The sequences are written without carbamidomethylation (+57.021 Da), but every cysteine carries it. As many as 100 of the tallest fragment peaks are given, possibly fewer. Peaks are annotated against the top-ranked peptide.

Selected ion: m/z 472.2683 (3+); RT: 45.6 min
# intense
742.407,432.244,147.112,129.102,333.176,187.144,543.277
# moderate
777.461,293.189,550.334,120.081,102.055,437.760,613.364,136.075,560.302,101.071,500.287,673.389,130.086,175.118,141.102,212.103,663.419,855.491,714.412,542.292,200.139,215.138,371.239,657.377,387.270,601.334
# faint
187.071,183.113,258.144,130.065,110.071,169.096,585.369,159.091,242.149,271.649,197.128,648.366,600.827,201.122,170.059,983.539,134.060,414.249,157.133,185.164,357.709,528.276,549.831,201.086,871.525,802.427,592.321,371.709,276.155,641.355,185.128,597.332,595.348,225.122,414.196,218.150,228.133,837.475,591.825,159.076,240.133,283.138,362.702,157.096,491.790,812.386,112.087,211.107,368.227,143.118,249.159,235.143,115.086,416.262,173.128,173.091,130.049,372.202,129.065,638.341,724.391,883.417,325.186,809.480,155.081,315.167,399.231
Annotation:
  147.112 y1
  276.155 y2
  333.176 y3
  432.244 y4
  560.302 y5
  673.389 y6
  802.427 y7
  600.827 y10++
  657.377 y11++
  215.138 b2
  371.239 b3
  613.364 b5
  742.407 b6
  371.709 b6++
  855.491 b7
  129.102 y1-H2O
  130.086 y1-NH3
  258.144 y2-H2O
  315.167 y3-H2O
  542.292 y5-H2O
  543.277 y5-NH3
  271.649 y5-H2O++
  591.825 y10-H2O++
  592.321 y10-NH3++
  648.366 y11-H2O++
  197.128 b2-H2O
  595.348 b5-H2O
  724.391 b6-H2O
  362.702 b6-H2O++
  837.475 b7-H2O
  187.144 a2
  585.369 a5
  714.412 a6
  157.096 VG internal
  159.076 GE-CO internal
  187.071 GE internal
  200.139 QV-CO internal
  228.133 QV internal
  242.149 IQ internal
  399.231 LRE internal
  414.196 QVGE internal
  528.276 RELE internal
  101.071 Q immonium
  102.055 E immonium
  112.087 R-NH3 immonium
  601.334 y10++ isotope
Possible sequences:
1. TLRELEIQVGEK | almost certain
Modified residues: none
Theoretical neutral mass: 1413.7827 Da
Share of listed intensity explained: 61%
Backbone bonds with an ion: 10 of 11
Order not fixed by the main ion series: E4-L5

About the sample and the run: In terms of species, the sample is from Homo sapiens. Sample details: material: ejaculated spermatozoa. The protease used was trypsin. Peptides were fragmented with HCD.